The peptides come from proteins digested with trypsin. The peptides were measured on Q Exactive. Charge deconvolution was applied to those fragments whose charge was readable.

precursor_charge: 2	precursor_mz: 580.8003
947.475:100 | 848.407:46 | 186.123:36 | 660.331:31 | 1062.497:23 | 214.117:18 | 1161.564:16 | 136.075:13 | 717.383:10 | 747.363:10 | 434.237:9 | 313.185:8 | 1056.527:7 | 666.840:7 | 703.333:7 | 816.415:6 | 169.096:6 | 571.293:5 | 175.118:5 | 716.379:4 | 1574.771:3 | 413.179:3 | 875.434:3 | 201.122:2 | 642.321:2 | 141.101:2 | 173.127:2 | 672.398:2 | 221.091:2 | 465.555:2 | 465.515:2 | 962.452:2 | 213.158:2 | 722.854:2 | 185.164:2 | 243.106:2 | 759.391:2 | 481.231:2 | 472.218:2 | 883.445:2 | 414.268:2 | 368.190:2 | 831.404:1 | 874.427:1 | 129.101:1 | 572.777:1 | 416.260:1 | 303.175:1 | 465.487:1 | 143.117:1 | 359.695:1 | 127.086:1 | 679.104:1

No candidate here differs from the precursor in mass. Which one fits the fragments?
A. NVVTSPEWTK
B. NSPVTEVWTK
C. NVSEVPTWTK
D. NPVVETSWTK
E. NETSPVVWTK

A (NVVTSPEWTK). Matches among the b and y ions: 7 for A, 1 for B, 3 for C, 1 for D and 1 for E.

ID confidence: 99%
Labelled peaks: 129.10 is y(1)-H2O; 173.13 is internal-VT-CO; 186.12 is a(2); 201.12 is internal-VT; 214.12 is b(2); 313.19 is b(3); 413.18 is internal-PEW; 434.24 is y(3); 642.32 is y(5)-H2O; 660.33 is y(5); 747.36 is y(6); 848.41 is y(7); 947.48 is y(8)